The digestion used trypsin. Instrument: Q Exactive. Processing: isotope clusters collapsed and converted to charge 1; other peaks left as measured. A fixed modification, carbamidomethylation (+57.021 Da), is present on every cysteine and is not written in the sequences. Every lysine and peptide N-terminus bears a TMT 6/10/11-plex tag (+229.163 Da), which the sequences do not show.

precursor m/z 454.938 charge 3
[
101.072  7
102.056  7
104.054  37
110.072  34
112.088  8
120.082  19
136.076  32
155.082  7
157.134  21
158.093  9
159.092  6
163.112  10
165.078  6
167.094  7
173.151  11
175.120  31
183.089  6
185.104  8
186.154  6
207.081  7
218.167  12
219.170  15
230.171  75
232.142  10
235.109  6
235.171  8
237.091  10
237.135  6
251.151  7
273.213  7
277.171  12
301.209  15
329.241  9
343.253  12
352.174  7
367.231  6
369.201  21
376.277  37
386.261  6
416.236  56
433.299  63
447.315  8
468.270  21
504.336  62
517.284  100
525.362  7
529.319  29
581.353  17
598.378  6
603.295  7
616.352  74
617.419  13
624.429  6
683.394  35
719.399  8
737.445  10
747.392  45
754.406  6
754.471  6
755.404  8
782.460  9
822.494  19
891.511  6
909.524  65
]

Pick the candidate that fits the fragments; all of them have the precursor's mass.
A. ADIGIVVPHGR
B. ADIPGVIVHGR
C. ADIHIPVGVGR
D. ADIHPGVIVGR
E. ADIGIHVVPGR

Which one? B, ADIPGVIVHGR. Totals of matched b and y ions: 7 for A, 12 for B, 5 for C, 5 for D and 6 for E.

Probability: 99%
Marked peaks: 230.17 tag ion | 416.24 b2 | 683.39 b5 | 110.07 Imm-H | 175.12 y1 | 529.32 b3 | 468.27 y4 | 369.20 y3 | 581.35 y5 | 301.21 b1 | 232.14 y2 | 737.45 y7 | 782.46 b6 | 158.09 y1-NH3 | 112.09 Imm-R-NH3 | 185.10 y3²⁺ | 273.21 a1 | 352.17 y3-NH3 | 754.47 a6